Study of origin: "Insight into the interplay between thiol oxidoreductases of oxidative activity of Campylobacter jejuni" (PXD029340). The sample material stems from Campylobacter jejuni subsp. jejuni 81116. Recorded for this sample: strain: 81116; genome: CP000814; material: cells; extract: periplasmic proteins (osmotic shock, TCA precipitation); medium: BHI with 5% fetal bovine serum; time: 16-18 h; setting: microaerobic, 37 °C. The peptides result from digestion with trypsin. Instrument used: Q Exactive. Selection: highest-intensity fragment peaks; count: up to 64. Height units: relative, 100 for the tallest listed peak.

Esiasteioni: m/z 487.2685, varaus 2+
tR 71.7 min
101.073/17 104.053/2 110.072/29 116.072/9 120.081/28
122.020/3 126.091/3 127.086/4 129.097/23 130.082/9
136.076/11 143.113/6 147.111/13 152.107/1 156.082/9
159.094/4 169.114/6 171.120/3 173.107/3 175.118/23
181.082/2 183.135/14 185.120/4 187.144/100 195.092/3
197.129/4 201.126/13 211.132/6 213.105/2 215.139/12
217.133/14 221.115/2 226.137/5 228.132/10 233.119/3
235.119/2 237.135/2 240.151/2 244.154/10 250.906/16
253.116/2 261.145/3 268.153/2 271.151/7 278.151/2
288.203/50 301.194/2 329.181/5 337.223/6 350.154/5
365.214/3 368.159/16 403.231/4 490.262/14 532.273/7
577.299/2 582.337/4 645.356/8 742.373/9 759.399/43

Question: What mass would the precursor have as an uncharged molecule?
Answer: Computed: 972.522 Da. Method: (m/z − 1.00728) × 2.

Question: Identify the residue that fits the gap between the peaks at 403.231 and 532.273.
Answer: Peak-to-peak difference 129.042; matches glutamate (E), residue mass 129.043.

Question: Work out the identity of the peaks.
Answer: 175.118 [y1 +R], 288.203 [y2 +I], 403.231 [y3 +D], 532.273 [y4 +E], 645.356 [y5 +I], 759.399 [y6 +N], 215.139 [b2 +TI], 329.181 [b3 +N], 742.373 [y6-NH3], 197.129 [b2-H2O], 187.144 [a2], 228.132 [internal-IN]

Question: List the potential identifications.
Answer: TINIEDIR
ID confidence: 0.99